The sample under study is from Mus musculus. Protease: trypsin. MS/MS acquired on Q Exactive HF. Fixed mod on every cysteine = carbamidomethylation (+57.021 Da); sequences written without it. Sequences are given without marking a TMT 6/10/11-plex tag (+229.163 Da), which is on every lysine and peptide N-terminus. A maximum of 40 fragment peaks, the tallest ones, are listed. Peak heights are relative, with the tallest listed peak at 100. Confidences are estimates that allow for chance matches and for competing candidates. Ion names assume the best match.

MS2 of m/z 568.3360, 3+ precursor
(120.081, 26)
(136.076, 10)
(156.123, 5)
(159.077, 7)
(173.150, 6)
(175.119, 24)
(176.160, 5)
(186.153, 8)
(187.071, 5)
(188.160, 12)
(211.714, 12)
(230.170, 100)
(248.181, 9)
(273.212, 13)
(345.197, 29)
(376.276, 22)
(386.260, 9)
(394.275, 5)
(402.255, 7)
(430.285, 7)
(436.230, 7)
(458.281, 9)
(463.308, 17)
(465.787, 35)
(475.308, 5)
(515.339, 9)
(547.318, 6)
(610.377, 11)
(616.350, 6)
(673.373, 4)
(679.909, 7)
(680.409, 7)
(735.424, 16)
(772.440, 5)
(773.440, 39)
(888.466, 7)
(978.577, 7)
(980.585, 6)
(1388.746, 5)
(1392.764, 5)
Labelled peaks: Imm-F 120.081 | Imm-Y 136.076 | whole tag 230.170 | b1+ 345.197 | y1+ 376.276 | a2+ 430.285 | b2+ 458.281 | y2+ 463.308 | b4++ 465.787 | b5++ 547.318 | y3+ 610.377 | y7++ 679.909 | y7++ isotope 680.409 | y4+ 773.440 | y5+ 888.466
Leading candidate: DLKDYFSK - secure
Formula: C71[13C]12H130N13[15N]3O21
Mass error: -2.8 ppm
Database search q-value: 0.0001
Taxon: Mus musculus
Order taken from the database: none